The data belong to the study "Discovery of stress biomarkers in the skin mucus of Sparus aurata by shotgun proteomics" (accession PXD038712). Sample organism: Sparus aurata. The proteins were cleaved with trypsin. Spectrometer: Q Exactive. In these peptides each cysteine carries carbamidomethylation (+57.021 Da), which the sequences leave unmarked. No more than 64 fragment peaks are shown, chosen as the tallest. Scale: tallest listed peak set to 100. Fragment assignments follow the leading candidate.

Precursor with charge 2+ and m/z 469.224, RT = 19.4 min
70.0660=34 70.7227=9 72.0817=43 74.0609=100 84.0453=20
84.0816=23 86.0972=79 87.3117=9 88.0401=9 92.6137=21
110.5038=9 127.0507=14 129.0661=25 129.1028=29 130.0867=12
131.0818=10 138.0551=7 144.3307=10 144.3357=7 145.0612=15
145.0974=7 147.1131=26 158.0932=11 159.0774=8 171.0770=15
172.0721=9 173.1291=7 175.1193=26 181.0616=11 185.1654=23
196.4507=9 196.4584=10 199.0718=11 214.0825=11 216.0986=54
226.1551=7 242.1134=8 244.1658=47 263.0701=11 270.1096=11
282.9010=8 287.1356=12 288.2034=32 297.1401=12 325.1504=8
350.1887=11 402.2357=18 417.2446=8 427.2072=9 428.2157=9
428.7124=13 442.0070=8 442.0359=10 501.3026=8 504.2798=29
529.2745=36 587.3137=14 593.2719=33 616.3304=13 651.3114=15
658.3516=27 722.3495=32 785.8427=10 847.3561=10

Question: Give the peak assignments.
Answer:
y(1): 175.1193
y(2): 288.2034
y(3): 417.2446
y(4): 504.2798
y(5): 651.3114
y(6): 722.3495
b(2): 216.0986
b(3): 287.1356
y(1)-NH3: 158.0932
y(5)-CH4SO: 587.3137
y(6)-CH4SO: 658.3516
b(2)-NH3: 199.0718
b(3)-NH3: 270.1096
a(1): 74.0609
imm(E-H2O): 84.0453
imm(L/I): 86.0972

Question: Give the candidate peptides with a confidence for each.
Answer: TNAM(+15.99)SEIR (firm)

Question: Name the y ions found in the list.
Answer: y1, y2, y3, y4, y5 and y6.

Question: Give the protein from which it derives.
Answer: Drebrin-like b (DBNL, A0A671YCF7), residues 166 to 173.

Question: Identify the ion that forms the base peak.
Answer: The peak at m/z 74.0609 is a(1): the first residue (T), charge 1+, minus CO.